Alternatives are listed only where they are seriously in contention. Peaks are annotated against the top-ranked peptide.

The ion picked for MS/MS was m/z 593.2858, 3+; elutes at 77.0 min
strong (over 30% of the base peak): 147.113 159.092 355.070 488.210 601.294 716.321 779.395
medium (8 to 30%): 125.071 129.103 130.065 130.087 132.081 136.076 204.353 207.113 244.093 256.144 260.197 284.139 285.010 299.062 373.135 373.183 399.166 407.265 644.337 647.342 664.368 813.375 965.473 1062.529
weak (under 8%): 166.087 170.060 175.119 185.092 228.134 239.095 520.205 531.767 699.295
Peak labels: y1+ +K at 147.113 | y2+ +L at 260.197 | y3+ +F at 407.265 | y5+ +QE at 664.368 | y6+ +D at 779.395 | y7+ +W at 965.473 | y8+ +P at 1062.529 | y8++ at 531.767 | b3+ +RTD at 373.183 | b4+ +D at 488.210 | b5+ +I at 601.294 | b6+ +D at 716.321 | b7+ +P at 813.375 | y1-H2O+ at 129.103 | y1-NH3+ at 130.087 | y5-NH3+ at 647.342 | b6-NH3+ at 699.295 | internal DQ at 244.093 | internal PW-CO at 256.144 | internal PW at 284.139 | internal DQE at 373.135 | internal DPW at 399.166 | internal DQEF at 520.205 | immonium W at 159.092
Ranked matches:
* RTDDIDPWDQEFLK	99%
PTMs: none | Matched intensity: 76% | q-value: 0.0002 | Observed mass: 1776.836 Da

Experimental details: The protein sample was treated with trypsin for digestion. The instrument was Q Exactive.